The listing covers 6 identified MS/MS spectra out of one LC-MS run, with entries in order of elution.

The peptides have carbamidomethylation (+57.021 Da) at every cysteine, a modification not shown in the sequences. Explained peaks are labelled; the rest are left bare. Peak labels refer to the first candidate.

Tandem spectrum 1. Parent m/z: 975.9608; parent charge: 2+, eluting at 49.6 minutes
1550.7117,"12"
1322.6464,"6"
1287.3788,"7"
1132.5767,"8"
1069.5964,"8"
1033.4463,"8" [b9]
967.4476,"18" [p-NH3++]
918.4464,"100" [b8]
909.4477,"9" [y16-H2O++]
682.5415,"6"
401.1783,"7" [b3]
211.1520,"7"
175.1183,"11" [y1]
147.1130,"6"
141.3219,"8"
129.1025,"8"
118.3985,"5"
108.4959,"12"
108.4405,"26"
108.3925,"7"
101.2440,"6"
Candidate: DERPTYVGDSQNLATER (0.90)
Modified residues: none | Theoretical neutral mass: 1949.9079 Da | Error: -0.4 ppm | Bond coverage: 4 of 16

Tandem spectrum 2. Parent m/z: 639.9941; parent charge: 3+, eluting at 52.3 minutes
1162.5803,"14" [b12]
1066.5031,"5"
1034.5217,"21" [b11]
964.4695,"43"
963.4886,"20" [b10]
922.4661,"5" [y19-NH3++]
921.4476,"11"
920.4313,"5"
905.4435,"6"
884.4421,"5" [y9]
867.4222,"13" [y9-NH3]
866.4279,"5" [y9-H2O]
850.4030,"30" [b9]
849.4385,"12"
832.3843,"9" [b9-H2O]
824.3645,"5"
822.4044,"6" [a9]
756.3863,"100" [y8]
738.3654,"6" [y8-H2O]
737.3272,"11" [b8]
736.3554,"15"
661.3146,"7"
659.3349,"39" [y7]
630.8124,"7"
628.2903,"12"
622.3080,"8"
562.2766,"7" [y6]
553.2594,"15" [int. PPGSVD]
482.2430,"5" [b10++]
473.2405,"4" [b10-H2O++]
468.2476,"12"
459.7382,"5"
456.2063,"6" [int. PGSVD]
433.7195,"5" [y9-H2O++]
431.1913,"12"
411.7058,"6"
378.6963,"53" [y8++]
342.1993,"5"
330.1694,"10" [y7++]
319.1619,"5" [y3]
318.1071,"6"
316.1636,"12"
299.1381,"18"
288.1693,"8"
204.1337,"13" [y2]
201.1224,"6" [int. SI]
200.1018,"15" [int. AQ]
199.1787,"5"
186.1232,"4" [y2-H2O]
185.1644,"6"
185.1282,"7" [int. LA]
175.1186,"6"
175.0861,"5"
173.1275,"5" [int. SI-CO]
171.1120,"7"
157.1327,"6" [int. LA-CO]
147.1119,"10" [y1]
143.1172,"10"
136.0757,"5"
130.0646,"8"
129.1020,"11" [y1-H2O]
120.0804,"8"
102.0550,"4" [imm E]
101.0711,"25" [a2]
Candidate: GAGPTHESILAQPPGSVDGK (0.99)
Modified residues: none | Theoretical neutral mass: 1916.9592 Da | Error: +0.7 ppm | Bond coverage: 10 of 19

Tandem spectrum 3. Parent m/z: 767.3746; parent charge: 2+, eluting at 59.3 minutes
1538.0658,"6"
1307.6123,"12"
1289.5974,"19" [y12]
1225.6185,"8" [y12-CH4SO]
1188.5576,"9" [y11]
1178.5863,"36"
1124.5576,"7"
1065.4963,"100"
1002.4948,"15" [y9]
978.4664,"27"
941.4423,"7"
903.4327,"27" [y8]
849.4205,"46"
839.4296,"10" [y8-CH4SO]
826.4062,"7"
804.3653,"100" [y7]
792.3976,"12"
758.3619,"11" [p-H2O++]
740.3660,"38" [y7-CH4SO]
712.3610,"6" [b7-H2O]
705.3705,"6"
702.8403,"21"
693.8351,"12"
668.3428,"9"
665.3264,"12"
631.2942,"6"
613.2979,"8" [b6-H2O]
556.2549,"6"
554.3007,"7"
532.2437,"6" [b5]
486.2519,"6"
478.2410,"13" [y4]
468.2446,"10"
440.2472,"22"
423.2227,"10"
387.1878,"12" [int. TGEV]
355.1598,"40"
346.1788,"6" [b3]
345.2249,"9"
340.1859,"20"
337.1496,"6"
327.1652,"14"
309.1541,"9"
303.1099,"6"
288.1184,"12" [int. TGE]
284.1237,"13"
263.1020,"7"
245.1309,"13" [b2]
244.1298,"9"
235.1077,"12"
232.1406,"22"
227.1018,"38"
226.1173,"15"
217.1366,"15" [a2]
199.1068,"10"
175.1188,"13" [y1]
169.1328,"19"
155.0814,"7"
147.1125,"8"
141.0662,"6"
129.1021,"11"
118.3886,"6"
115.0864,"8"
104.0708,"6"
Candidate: LMTGEVVPNDGM[Oxidation]VR (0.95)
Modified residues: oxidation on M12 | Theoretical neutral mass: 1532.7327 Da | Error: +1.3 ppm | Bond coverage: 7 of 13
Further peaks fit a co-eluting peptide: AGPEISEGSCTVLGR, charge 2, m/z 766.87; its peaks: b3 226.1173, y2 232.1406, y3 345.2249, b4 355.1598, b5 468.2446, y6 705.3705, y7 792.3976, y8 849.4205, y9 978.4664, y10 1065.4963, y11 1178.5863

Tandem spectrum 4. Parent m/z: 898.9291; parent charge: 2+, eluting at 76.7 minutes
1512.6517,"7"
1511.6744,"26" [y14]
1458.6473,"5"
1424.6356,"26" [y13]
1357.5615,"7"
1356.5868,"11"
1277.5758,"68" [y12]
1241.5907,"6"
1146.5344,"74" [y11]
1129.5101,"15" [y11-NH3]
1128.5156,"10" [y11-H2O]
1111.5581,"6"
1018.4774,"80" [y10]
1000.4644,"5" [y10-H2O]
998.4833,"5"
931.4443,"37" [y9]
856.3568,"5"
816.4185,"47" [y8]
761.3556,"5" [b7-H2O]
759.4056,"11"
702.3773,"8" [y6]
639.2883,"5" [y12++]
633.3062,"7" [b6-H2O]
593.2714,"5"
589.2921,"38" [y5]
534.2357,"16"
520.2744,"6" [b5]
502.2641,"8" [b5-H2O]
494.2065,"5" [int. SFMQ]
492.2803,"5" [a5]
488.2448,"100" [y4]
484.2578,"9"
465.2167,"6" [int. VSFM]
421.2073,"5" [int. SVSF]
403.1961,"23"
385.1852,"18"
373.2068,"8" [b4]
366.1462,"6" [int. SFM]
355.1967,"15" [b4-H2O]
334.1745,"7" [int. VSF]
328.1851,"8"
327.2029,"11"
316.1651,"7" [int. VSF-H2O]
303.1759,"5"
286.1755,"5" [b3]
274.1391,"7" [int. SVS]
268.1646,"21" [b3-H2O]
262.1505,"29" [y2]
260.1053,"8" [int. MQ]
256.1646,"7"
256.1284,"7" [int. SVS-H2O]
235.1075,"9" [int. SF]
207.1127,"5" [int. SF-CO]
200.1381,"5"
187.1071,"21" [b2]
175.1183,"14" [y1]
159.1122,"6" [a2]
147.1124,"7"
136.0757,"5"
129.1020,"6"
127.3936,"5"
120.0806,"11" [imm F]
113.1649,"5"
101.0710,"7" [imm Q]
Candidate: VSVSFMQSDGGLTPESR (0.99)
Modified residues: none | Theoretical neutral mass: 1795.8411 Da | Error: +1.4 ppm | Bond coverage: 13 of 16

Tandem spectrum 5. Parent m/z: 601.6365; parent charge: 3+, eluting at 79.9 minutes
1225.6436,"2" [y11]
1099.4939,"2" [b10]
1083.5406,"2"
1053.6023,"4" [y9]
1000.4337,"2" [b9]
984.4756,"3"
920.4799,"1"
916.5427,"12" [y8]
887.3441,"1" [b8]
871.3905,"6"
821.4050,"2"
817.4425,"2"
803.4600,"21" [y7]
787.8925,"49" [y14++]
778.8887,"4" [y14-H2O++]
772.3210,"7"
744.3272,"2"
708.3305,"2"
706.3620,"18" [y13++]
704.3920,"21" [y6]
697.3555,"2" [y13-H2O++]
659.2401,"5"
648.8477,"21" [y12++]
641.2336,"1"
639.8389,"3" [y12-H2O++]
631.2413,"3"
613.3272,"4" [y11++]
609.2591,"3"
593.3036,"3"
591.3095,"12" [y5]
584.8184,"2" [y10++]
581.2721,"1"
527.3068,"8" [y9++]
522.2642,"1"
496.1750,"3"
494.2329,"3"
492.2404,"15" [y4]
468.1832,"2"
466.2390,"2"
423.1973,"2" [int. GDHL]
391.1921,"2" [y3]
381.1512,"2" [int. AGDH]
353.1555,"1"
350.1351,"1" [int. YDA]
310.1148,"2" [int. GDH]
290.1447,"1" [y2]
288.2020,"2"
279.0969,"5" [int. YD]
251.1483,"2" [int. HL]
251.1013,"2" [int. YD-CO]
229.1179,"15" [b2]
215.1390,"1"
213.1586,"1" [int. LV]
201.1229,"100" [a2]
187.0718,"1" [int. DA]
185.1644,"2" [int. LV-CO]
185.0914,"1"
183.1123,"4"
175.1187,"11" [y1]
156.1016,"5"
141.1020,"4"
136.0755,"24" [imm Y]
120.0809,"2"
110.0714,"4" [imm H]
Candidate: DIYDAGDHLVLVTTDR (0.99)
Modified residues: none | Theoretical neutral mass: 1801.8846 Da | Error: +1.7 ppm | Bond coverage: 14 of 15

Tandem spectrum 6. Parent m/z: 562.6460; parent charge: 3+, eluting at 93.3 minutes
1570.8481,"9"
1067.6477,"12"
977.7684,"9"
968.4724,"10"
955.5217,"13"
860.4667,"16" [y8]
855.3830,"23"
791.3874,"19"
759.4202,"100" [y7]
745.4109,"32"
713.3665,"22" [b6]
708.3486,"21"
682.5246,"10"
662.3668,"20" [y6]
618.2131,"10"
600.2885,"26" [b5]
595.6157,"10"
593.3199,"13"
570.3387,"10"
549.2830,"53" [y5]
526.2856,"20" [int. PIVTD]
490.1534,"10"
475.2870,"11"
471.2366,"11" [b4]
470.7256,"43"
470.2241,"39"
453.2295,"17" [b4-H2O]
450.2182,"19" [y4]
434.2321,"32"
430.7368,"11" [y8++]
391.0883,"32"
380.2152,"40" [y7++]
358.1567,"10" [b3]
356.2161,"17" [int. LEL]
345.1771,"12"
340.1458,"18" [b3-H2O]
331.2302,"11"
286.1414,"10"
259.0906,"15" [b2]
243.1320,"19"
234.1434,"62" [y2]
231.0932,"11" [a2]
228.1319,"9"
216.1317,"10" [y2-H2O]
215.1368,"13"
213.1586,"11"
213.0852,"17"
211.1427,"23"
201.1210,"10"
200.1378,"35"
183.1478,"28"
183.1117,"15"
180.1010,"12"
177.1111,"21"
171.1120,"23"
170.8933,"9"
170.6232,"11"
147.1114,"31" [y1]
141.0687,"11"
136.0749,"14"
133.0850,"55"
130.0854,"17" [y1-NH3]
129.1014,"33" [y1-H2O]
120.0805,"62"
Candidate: EEVLELLTPIVTDSK (0.99)
Modified residues: none | Theoretical neutral mass: 1684.9135 Da | Error: +1.6 ppm | Bond coverage: 12 of 14
Further peaks fit a co-eluting peptide: NICDDVLM[Oxidation]DFDALK, charge 3, m/z 562.26; its peaks: b2 228.1319, y3 331.2302, b5 618.2131, y6 708.3486, y7 855.3830, y8 968.4724

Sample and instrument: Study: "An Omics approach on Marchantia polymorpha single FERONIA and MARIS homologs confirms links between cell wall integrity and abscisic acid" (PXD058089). Derived from Marchantia polymorpha. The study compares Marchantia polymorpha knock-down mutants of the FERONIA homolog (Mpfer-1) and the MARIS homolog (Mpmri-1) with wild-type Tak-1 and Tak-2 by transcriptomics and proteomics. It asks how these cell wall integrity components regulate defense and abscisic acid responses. Recorded for this sample: run type: fraction series; material: thallus with rhizoids; pooled conditions: Tak-1, Tak-2, Mpfer-1, Mpmri-1; extract: strong cation exchange fractionation; fraction: SCX fraction 6. Protease: trypsin. The spectra come from Q Exactive Plus, and fragmentation was by HCD.